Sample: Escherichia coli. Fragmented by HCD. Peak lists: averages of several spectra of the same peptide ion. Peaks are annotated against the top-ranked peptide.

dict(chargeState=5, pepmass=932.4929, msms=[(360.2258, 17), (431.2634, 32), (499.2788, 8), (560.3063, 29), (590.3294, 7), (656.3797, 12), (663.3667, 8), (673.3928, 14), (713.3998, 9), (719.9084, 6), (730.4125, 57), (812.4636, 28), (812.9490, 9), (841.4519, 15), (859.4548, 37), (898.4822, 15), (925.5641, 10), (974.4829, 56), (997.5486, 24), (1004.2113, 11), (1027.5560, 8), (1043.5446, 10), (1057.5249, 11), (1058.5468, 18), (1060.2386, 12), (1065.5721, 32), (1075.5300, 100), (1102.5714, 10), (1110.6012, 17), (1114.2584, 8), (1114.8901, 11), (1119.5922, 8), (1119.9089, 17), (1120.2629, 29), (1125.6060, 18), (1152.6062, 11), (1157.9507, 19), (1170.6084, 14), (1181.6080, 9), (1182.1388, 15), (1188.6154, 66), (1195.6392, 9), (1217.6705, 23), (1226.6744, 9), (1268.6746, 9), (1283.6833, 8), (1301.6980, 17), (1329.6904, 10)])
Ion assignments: 360.2258 y3 +VNK, 431.2634 y4 +A, 560.3063 y5 +E, 673.3928 y6 +L, 730.4125 y7 +G, 859.4548 y8 +E, 974.4829 y9 +D, 1075.5300 y10 +T, 1188.6154 y11 +L, 1301.6980 y12 +L, 841.4519 b8, 898.4822 b9 +G, 997.5486 b10 +V, 499.2788 b10++, 663.3667 b14++, 719.9084 b15++ +I, 1125.6060 b23++, 1182.1388 b24++ +L, 1217.6705 b25++ +A, 1027.5560 b30+++, 1065.5721 b31+++ +N, 1057.5249 y10-H2O, 1170.6084 y11-H2O, 1283.6833 y12-H2O, 590.3294 b12-H2O++, 656.3797 int PSKPFV
Possible identities: {"GQPSKPFVGVLSAGINAASPNKELAKEFLENYLLTDEGLEAVNK": "99%"}
Chemical formula: C209H333N53O67
Monoisotopic mass: 4657.4279 Da
Share of listed intensity explained: 70%
Bonds covered: 20 of 43
Residues the ladder does not order: G1-V8, L11-G14, N16-E23, K26-E30, V42-K44